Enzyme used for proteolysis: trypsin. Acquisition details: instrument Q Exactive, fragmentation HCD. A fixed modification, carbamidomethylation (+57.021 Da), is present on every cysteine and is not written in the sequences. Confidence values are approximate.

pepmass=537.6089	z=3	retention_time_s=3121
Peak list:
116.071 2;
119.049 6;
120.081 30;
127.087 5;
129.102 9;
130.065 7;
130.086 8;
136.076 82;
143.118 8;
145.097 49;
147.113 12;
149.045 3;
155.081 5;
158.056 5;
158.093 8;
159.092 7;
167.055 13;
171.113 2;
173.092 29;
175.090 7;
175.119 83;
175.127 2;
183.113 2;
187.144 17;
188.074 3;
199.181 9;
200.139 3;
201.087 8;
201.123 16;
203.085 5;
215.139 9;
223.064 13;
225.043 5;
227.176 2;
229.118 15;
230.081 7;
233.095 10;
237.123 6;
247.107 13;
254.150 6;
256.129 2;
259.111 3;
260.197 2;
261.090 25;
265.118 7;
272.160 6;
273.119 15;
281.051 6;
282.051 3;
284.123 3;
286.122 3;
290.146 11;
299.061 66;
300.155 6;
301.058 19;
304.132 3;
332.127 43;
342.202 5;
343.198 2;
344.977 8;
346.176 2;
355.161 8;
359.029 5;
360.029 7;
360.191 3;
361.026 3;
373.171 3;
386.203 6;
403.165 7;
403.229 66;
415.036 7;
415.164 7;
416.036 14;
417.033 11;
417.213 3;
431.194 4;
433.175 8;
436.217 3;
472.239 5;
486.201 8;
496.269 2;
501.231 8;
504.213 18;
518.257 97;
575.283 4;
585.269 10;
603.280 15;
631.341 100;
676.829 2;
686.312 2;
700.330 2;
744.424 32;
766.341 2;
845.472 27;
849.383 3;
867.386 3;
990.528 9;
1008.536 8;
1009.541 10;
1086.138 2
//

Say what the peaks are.
175.119 (y1) | 290.146 (y2) | 403.229 (y3) | 518.257 (y4) | 631.341 (y5) | 744.424 (y6) | 845.472 (y7) | 1008.536 (y8) | 173.092 (b2) | 304.132 (b3) | 433.175 (b4) | 504.213 (b5) | 603.280 (b6) | 766.341 (b7) | 867.386 (b8) | 158.093 (y1-NH3) | 273.119 (y2-NH3) | 386.203 (y3-NH3) | 501.231 (y4-NH3) | 990.528 (y8-H2O) | 155.081 (b2-H2O) | 286.122 (b3-H2O) | 415.164 (b4-H2O) | 486.201 (b5-H2O) | 585.269 (b6-H2O) | 849.383 (b8-H2O) | 145.097 (a2) | 575.283 (a6) | 143.118 (int. AV-CO) | 171.113 (int. AV) | 175.090 (int. AM-CO) | 187.144 (int. TL-CO) | 199.181 (int. LL-CO) | 201.087 (int. EA) | 201.123 (int. LD-CO) | 203.085 (int. AM) | 215.139 (int. TL) | 227.176 (int. LL) | 229.118 (int. LD) | 233.095 (int. ME-CO) | 237.123 (int. YT-CO) | 247.107 (int. YT-H2O) | 261.090 (int. ME) | 265.118 (int. YT) | 300.155 (int. EAV) | 332.127 (int. AME) | 342.202 (int. LLD) | 403.165 (int. AMEA) | 431.194 (int. MEAV) | 136.076 (Imm-Y) | 1009.541 (y8 isotope)

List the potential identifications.
TAMEAVYTLLDIDR
Confidence in the match: high

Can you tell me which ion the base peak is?
For m/z 631.341, the assignment is y5: the last 5 residues (LDIDR), charge 1+.

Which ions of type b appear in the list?
b2, b3, b4, b5, b6, b7 and b8.

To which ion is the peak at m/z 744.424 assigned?
You are looking at y6 at m/z 744.424, which corresponds to the last 6 residues (LLDIDR), charge 1+.